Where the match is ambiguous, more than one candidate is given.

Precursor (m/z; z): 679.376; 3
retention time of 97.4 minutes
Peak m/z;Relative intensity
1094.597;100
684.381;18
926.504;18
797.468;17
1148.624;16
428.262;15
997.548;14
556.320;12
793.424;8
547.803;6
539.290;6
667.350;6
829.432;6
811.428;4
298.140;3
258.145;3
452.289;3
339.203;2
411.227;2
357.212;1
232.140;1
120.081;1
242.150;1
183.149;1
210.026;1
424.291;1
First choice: SGLVSSLQGLPAELQQPVGR, high, 99%
Elemental formula: C88H150N26O29
Theoretical neutral mass: 2035.1062 Da
Explained intensity: 88%
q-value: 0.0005
Protein: Perilipin-4 (PLIN4, Q96Q06)
Location: 1285-1304
Protein's organism: Homo sapiens
Cleavage: one end was not made by the enzyme
Residues whose order the peaks leave open: S1-L3, S5-G9, P17-V18, G19-R20
Fragment matches: 232.140 is y2+, 242.150 is internal-LQ, 258.145 is b3+, 298.140 is internal-PAE, 339.203 is b4-H2O+, 357.212 is b4+, 411.227 is internal-LPAE, 428.262 is y4+, 539.290 is y5-NH3+, 547.803 is y10++, 556.320 is y5+, 667.350 is y6-NH3+, 684.381 is y6+, 797.468 is y7+, 811.428 is b9-H2O+, 829.432 is b9+, 926.504 is y8+, 997.548 is y9+, 1094.597 is y10+

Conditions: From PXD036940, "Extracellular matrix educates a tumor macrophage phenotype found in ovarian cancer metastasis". The origin of the sample is Homo sapiens. Decellularized tissue sections; ECM enriched, solubilized in 8 M urea, reduced, alkylated, Lys-C and trypsin digested; label-free nanoUPLC-MS/MS (Orbitrap), Mascot search. The sample: clinical group: ovarian cancer metastasis; extract: ECM enrichment, urea solubilization, trypsin digest. Cleavage enzyme: trypsin. Data acquired on Q Exactive.